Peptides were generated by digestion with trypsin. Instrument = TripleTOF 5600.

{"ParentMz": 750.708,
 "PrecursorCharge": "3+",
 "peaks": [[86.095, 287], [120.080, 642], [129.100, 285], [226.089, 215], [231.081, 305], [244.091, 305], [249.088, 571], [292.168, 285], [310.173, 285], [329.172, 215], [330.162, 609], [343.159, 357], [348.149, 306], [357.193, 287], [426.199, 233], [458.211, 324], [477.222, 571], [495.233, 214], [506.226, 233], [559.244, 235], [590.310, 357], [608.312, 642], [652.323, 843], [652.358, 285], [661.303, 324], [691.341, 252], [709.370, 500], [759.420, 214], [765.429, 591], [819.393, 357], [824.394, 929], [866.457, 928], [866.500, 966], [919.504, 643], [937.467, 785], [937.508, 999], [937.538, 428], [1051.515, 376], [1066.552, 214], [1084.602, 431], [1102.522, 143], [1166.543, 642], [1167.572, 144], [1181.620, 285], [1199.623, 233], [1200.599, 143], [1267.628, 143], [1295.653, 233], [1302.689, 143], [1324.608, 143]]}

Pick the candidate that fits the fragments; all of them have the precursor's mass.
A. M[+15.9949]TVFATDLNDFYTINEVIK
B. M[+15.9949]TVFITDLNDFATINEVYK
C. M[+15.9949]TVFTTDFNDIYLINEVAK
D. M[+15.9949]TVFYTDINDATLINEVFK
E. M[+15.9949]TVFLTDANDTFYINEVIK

B
A count of matched b and y ions gives 2 for A, 13 for B, 2 for C, 2 for D and 5 for E.

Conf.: 0.99
What each peak is: y2 = 310.173, y5 = 652.323, y6 = 765.429, y7 = 866.457, y8 = 937.508, b2 = 249.088, b4 = 495.233, b5 = 608.312, b6 = 709.370, b7 = 824.394, b8 = 937.467, b9 = 1051.515, b10 = 1166.543, y2-H2O = 292.168, y8-H2O = 919.504, y9-H2O = 1066.552, b2-H2O = 231.081, b4-H2O = 477.222, b5-H2O = 590.310, b6-H2O = 691.341, internal DLN = 343.159, internal NEVY = 506.226, imm(L/I) = 86.095, imm(F) = 120.080